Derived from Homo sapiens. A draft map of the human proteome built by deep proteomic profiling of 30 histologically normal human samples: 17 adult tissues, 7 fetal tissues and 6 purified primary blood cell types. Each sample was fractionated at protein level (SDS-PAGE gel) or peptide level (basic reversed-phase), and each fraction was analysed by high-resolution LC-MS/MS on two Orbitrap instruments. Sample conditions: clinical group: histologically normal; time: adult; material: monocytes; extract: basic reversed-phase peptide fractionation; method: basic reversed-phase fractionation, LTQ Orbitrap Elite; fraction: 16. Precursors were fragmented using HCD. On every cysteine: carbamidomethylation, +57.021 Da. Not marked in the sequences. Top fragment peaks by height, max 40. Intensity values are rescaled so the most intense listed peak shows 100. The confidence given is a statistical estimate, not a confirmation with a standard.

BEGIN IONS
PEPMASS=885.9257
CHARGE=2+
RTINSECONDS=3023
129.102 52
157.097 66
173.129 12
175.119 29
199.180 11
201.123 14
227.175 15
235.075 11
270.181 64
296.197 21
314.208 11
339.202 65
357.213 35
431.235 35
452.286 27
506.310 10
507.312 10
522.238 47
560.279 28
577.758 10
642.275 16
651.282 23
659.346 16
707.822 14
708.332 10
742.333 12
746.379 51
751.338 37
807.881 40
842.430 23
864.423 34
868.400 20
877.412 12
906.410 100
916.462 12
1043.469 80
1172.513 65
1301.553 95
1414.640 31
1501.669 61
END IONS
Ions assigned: y1 +R = 175.119, y3 +QQ = 431.235, y4 +E = 560.279, y5 +V = 659.346, y6 +S = 746.379, y7 +C = 906.410, y8 +H = 1043.469, y8++ = 522.238, y9 +E = 1172.513, y10 +E = 1301.553, y10++ = 651.282, y11 +I = 1414.640, y11++ = 707.822, y12 +S = 1501.669, y12++ = 751.338, y13++ +L = 807.881, b1 +(carb)-I = 157.097, b2 +L = 270.181, b3 +S = 357.213, y9-H2O++ = 577.758, y10-H2O++ = 642.275, y12-H2O++ = 742.333, b3-H2O = 339.202, b4-H2O = 452.286, a1 = 129.102, parent-NH3++ = 877.412, int(LS-CO) = 173.129, int(LS) = 201.123, int(LSI-H2O) = 296.197, int(LSI) = 314.208
Best match: (carb)-ILSIEEHCSVEQQR [confident, 99%]
Molecular formula: C72H119N23O27S
Theoretical neutral mass: 1769.8366 Da
Error: +0.1 ppm
Bond coverage: 12 of 13
Observed mass: 1769.837 Da